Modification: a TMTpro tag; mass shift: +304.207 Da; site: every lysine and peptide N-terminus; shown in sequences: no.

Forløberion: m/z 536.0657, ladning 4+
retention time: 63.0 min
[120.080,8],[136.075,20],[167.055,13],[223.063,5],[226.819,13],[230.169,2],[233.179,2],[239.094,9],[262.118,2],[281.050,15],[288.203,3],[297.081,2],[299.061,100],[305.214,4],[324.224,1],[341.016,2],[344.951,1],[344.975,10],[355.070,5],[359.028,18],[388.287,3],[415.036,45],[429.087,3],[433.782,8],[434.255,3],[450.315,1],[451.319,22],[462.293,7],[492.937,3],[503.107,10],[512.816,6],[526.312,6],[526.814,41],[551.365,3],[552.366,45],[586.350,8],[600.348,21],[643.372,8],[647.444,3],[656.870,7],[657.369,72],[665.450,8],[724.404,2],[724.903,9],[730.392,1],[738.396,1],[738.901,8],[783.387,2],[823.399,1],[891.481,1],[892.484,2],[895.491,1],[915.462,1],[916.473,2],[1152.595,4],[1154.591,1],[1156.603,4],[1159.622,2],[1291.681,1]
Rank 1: EKGEFNYLTK (high, 99%)
Calculated monoisotopic mass: 2140.2350 Da
Share of listed intensity explained: 45%
Bond coverage: 9 of 9
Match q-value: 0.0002
Protein's organism: Bdellovibrio bacteriovorus
Measured neutral mass: 2140.234 Da
Order not fixed by the main ion series: none
Fragment assignments: y1 (451.319); y2 (552.366); y3 (665.450); b1 (434.255); b2 2+ (433.782); b3 2+ (462.293); b4 2+ (526.814); b5 2+ (600.348); b6 2+ (657.369); b7 2+ (738.901); y3-H2O (647.444); y3-H2O 2+ (324.224); b7-NH3 2+ (730.392); internal-FN (262.118); imm F (120.080); imm Y (136.075); tag ion (305.214)

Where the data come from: Species sampled: Bdellovibrio bacteriovorus HD100. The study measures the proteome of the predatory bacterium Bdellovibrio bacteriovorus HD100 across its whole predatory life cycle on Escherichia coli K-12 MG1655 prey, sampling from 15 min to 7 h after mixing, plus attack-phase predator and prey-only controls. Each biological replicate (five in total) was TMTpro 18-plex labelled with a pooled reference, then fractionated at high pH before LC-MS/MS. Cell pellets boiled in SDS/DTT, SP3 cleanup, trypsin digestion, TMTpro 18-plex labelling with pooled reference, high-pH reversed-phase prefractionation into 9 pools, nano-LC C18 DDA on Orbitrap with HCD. Recorded for this sample: strain: HD100 and K-12 MG1655; material: cell pellet; genotype: wild type; medium: Ca/HEPES buffer. Cleaved with trypsin. The instrument was Orbitrap Fusion Lumos.